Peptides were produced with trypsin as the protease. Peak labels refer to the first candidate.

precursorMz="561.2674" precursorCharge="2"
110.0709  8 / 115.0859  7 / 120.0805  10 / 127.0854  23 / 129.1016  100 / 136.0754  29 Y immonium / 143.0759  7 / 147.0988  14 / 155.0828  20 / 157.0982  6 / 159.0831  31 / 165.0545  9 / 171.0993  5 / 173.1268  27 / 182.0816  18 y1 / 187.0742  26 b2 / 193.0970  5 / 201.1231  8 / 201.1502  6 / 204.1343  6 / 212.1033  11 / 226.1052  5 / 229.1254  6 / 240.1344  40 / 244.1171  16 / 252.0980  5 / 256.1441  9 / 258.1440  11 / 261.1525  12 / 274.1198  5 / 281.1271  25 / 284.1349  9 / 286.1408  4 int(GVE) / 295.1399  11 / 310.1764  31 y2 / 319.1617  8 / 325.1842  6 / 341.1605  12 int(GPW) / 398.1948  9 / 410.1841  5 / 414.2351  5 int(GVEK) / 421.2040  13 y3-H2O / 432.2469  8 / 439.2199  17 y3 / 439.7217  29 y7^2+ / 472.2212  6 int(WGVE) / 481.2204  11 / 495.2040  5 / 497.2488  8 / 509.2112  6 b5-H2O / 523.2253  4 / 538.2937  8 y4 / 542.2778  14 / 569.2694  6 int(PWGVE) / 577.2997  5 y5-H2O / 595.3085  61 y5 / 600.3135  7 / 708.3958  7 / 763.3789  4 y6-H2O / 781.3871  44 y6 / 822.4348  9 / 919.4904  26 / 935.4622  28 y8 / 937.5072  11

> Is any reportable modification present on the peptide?
No modification to report.

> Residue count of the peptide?
Residue count: 10.

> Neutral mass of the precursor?
Neutral mass: 1120.520 Da; formula: (m/z − 1.00728) × 2.

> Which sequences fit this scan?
{"ADGPWGVEKY": 0.99}

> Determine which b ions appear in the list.
b2.

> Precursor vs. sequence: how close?
The computed m/z is 561.2667; the error is therefore +1.2 ppm.